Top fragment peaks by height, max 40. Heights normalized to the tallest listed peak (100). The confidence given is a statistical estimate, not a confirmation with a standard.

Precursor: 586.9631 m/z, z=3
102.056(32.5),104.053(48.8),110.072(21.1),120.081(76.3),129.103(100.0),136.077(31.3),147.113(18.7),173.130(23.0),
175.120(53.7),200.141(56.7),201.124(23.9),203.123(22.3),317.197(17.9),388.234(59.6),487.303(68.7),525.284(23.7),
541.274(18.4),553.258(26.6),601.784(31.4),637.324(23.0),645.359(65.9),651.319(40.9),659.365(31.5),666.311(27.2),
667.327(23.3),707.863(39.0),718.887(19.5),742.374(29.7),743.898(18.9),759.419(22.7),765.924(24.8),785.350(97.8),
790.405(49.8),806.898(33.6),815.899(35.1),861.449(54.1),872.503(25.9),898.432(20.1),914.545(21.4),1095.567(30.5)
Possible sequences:
1. REPSAEDLAMNAWLR (confidence 0.90)
Molecular formula: C75H119N23O24S
Calculated monoisotopic mass: 1757.8519 Da
Error: +8.8 ppm
Share of listed intensity explained: 27%
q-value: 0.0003
Precursor neutral mass: 1757.867 Da
Stretches of unproven order: R1-A5, E6-D7, N11-L14
Peaks accounted for: imm E (102.056); imm M (104.053); y1 (175.120); b5 (541.274); y5 (659.365); b7 (785.350); y6 (790.405); y7 (861.449); b8 (898.432)

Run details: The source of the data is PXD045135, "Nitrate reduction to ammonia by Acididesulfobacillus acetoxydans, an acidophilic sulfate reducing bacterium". Sample source (organism): Acididesulfobacillus acetoxydans. Experimental condition: strain: DSM 29876; material: cells; medium: anoxic basal medium with glycerol and yeast extract; time: mid-exponential phase; treatment: nitrate as electron acceptor (20 mM nitrate). Proteins were subjected to digestion with trypsin. Instrument and fragmentation method: Orbitrap Exploris 480, HCD.